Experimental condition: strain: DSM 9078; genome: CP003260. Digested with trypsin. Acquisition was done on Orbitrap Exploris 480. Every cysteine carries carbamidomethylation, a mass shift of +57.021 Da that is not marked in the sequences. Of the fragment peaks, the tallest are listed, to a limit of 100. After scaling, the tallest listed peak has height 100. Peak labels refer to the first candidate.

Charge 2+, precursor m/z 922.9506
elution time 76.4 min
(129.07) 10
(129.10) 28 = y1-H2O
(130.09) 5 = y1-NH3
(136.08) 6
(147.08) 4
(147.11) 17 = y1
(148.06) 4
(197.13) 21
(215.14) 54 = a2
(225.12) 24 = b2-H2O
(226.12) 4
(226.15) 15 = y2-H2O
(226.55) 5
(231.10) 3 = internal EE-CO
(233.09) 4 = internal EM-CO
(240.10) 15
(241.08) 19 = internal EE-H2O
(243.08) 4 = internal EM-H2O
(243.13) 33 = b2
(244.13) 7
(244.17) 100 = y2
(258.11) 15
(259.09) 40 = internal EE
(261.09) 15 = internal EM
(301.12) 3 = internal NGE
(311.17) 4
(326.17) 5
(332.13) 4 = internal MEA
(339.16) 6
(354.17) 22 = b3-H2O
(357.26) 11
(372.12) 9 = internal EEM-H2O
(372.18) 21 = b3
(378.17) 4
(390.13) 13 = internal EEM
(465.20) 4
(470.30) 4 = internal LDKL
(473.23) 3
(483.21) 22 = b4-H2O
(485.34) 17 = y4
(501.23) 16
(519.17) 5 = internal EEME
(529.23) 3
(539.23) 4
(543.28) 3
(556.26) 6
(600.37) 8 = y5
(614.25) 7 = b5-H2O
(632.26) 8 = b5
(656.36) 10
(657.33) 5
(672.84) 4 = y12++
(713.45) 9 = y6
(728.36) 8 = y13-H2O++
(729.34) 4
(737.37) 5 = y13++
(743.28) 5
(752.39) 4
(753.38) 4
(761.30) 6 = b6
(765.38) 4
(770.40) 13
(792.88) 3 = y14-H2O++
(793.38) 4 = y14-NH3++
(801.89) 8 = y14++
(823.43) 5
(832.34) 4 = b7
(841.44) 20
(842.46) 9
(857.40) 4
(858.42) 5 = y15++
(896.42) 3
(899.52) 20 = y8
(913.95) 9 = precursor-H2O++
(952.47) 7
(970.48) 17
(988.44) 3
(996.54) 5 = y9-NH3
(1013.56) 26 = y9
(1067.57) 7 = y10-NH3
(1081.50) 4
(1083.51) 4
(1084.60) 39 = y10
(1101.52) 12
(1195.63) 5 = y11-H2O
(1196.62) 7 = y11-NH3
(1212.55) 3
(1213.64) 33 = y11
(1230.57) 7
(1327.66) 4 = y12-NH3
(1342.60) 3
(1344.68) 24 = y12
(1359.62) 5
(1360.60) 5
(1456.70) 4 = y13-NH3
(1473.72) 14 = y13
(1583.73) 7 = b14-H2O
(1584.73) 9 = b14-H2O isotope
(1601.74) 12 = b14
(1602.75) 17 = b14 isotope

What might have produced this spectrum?
ELEEMEANGELDKLPK
Reliability: almost certain, 99%

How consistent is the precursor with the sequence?
Since the calculated m/z is 922.9509, the error works out to -0.4 ppm.